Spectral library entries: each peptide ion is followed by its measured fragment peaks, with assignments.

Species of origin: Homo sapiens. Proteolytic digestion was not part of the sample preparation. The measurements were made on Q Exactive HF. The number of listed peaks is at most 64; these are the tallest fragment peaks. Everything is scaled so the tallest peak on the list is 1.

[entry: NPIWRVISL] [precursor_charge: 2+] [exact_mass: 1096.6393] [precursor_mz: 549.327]
mz	Relative intensity	label
86.097	0.598	L/I immonium
87.056	0.023	a1+
104.054	0.074
120.081	0.203
132.102	0.155	y1+
166.087	0.039
173.129	0.050
183.150	0.105
184.074	0.015
184.108	0.075	a2+
195.077	0.038	b2-NH3+
201.123	0.045	y2-H2O+
203.140	0.056
208.699	0.092
212.103	0.054	b2+
219.135	0.295	y2+
233.165	0.201
253.119	0.016
261.161	0.104
266.150	0.022
291.134	0.065
307.177	0.027	b3-H2O+
308.162	0.114	b3-NH3+
325.188	0.114	b3+
369.245	0.024
371.437	0.014
383.720	0.018	b6++
445.748	0.020
467.256	0.016
475.757	0.024
477.602	0.016
483.769	0.026
532.803	0.019
587.387	0.109	y5+
591.304	0.019
596.416	0.015
636.419	0.031
642.373	0.017
652.395	0.015	int(PIWRV)
668.444	0.022
690.375	0.028
725.469	0.171
749.408	0.027	b6-NH3+
749.500	0.024
755.464	0.024	y6-H2O+
765.474	0.019	int(PIWRVI)
766.436	0.072	b6+
773.469	1.000	y6+
797.503	0.017
803.457	0.119
838.552	0.328
862.494	0.088	b7-NH3+
868.478	0.031
868.578	0.034
879.528	0.066	b7+
886.551	0.288	y7+
890.489	0.032
896.572	0.150
910.481	0.019
965.537	0.017
966.538	0.098
983.600	0.119	y8+
1063.599	0.216
1123.441	0.019
Confidence: 99%